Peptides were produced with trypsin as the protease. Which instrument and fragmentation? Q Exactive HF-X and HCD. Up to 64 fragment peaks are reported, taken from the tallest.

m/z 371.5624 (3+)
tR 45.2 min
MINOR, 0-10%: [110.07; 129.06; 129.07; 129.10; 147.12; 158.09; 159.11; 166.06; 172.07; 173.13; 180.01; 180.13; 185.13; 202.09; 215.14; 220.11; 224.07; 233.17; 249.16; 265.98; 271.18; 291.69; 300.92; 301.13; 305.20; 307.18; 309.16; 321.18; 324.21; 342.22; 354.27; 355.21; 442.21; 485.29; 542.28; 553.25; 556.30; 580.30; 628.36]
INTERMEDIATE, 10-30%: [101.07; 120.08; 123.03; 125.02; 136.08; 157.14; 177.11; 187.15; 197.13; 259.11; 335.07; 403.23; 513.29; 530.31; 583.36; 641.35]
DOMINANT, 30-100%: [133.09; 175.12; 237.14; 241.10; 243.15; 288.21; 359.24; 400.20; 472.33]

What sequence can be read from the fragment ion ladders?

Precursor m/z = 371.5624, charge = 3+, neutral mass = 1111.665 Da.

The y series is read from the C-terminus and starts from water plus a proton (19.018):
y1 175.12: +156.10 = R
y2 288.21: +113.09 = L/I
y3 359.24: +71.03 = A
y4 472.33: +113.09 = L/I
Difference between MH+ and the last y ion: 640.34 = a stretch that the mass alone does not identify

b ions read from the N-terminal end; the starting point is a proton (1.007):
b2 237.14: +236.13 = a gap that could be H + V
b3 400.20: +163.06 = Y
b4 513.29: +113.09 = L/I
b5 641.35: +128.06 = Q

Result: [236.13]YLQLALR, incomplete where a mass is shown. Leu and Ile weigh the same, so both are written L.

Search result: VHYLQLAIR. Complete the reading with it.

236.13 = VH (calculated 236.127)
Total: 1111.650 Da calculated, 1111.665 Da from the precursor.

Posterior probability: 99%
Peaks accounted for: 101.07 Q immonium; 110.07 H immonium; 136.08 Y immonium; 157.14 internal LA-CO; 158.09 y1-NH3; 175.12 y1; 180.13 y3²⁺; 185.13 internal LA; 237.14 b2; 271.18 y2-NH3; 288.21 y2; 301.13 internal HY; 321.18 b5²⁺; 342.22 y3-NH3; 359.24 y3; 400.20 b3; 472.33 y4; 485.29 a4; 513.29 b4; 542.28 internal HYLQ; 583.36 y5-NH3; 641.35 b5